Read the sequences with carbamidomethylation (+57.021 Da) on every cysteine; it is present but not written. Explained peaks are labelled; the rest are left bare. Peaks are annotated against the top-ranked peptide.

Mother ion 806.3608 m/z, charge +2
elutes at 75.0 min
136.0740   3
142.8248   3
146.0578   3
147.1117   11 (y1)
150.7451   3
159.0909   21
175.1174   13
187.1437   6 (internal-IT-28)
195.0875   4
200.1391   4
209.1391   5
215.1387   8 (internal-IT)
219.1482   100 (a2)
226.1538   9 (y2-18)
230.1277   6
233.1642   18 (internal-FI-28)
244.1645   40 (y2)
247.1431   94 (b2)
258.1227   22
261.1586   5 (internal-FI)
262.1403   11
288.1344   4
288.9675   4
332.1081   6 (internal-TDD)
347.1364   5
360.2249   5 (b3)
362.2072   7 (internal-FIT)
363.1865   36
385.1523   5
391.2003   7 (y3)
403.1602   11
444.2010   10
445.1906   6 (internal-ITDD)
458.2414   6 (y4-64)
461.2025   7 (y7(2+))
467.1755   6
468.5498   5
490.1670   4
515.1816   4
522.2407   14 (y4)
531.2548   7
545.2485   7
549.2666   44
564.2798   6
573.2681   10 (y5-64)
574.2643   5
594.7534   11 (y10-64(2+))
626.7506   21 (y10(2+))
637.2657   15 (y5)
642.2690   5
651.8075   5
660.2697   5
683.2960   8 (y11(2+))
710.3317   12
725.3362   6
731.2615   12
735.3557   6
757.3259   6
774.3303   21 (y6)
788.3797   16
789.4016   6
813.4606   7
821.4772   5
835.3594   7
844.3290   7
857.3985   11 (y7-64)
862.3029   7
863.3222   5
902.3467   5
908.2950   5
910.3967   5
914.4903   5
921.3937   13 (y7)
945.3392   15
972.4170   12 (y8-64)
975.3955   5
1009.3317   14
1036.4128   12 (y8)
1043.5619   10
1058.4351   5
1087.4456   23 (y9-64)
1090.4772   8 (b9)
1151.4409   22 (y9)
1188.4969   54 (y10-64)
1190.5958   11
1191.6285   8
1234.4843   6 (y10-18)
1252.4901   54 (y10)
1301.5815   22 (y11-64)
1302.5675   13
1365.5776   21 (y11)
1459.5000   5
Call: VFITDDFHDMM(ox)PK
Confidence: highly likely
Chemical formula: C72H106N16O22S2
Error: -2.4 ppm
Intensity explained: 59%
Taxon: Homo sapiens
Measured neutral mass: 1610.707 Da

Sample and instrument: This one is from Homo sapiens. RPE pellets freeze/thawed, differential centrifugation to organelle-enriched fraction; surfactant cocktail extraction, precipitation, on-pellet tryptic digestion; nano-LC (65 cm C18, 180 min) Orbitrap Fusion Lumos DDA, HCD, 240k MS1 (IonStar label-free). Experimental condition: material: retinal pigment epithelium, organelle-enriched fraction; clinical group: early AMD (Minnesota Grading System stage 2). The peptides result from digestion with trypsin. MS instrument: Orbitrap Fusion Lumos.